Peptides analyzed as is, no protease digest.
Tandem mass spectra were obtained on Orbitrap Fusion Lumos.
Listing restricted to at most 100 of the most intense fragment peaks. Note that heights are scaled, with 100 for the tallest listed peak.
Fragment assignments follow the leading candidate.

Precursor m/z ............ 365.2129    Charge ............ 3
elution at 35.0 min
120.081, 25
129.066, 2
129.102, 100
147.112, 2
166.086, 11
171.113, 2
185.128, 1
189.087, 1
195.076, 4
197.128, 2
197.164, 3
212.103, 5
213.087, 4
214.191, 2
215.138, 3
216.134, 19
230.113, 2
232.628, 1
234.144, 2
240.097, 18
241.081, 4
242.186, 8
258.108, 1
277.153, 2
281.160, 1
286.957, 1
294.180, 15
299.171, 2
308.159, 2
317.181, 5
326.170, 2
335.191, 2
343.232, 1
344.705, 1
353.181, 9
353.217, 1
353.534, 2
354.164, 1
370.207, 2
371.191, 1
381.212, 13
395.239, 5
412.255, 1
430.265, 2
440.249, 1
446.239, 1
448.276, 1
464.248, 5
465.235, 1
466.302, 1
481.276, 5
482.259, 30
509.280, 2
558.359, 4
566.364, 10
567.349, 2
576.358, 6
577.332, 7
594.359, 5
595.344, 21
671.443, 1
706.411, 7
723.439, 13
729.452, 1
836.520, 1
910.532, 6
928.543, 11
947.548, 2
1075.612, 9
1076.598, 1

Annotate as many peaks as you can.
166.086 [y1+ +F] | 294.180 [y2+ +K] | 381.212 [y3+ +S] | 482.259 [y4+ +T] | 595.344 [y5+ +I] | 723.439 [y6+ +K] | 836.520 [y7+ +I] | 258.108 [b2+ +QE] | 371.191 [b3+ +I] | 928.543 [b8+] | 277.153 [y2-NH3+] | 464.248 [y4-H2O+] | 465.235 [y4-NH3+] | 232.628 [y4-H2O++] | 577.332 [y5-H2O+] | 706.411 [y6-NH3+] | 353.217 [y6-H2O++] | 947.548 [y8-H2O+] | 240.097 [b2-H2O+] | 241.081 [b2-NH3+] | 353.181 [b3-H2O+] | 354.164 [b3-NH3+] | 481.276 [b4-H2O+] | 594.359 [b5-H2O+] | 910.532 [b8-H2O+] | 230.113 [a2+] | 189.087 [int(TS)] | 197.128 [int(IT-H2O)] | 214.191 [int(IK-CO)] | 215.138 [int(IT)] | 216.134 [int(SK)] | 242.186 [int(IK)] | 299.171 [int(TSK-H2O)] | 317.181 [int(TSK)] | 343.232 [int(KIT)] | 430.265 [int(KITS)] | 120.081 [imm. F]

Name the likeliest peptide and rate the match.
QEIKITSKF
Confidence: very high

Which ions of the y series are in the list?
y1, y2, y3, y4, y5, y6 and y7.

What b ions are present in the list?
b2, b3 and b8.

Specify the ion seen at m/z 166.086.
The ion y1+ accounts for m/z 166.086: the last residue (F), charge 1+.